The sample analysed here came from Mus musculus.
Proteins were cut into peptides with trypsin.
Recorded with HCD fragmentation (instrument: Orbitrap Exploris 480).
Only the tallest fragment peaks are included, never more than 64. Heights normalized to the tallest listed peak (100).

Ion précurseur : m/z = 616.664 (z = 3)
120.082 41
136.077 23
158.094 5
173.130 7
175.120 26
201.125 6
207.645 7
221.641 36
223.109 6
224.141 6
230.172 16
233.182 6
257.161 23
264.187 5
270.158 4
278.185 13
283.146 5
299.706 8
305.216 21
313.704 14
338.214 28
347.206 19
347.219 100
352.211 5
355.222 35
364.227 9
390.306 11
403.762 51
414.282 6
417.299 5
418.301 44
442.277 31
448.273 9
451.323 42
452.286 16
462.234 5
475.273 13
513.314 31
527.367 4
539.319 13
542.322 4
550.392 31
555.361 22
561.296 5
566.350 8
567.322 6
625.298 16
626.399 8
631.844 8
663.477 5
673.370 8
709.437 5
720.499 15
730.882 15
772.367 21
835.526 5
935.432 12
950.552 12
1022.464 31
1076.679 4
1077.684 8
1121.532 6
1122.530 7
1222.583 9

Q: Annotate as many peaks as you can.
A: 175.120 (y1+ +R), 347.206 (y3+ +AT), 462.234 (y4+ +D), 625.298 (y5+ +Y), 772.367 (y6+ +F), 935.432 (y7+ +Y), 1022.464 (y8+ +S), 1121.532 (y9+ +V), 1222.583 (y10+ +T), 442.277 (b1+ +(+304.21)-H), 221.641 (b1++), 513.314 (b2+ +A), 257.161 (b2++), 626.399 (b3+ +L), 313.704 (b3++), 364.227 (b4++ +T), 158.094 (y1-NH3+), 223.109 (y4-NH3++), 709.437 (b4-H2O+), 355.222 (b4-H2O++), 448.273 (b6-H2O++), 414.282 (a1+), 173.130 (int TV-CO), 201.125 (int TV), 120.082 (F immonium), 136.077 (Y immonium), 305.216 (whole tag), 1122.530 (y9+ isotope)

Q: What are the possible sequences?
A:
- (+304.21)-HALTVSYFYDATR (almost certain)

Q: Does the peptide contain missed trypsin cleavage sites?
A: No.

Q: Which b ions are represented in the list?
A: b1, b2, b3 and b4.

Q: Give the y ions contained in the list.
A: y1, y3, y4, y5, y6, y7, y8, y9 and y10.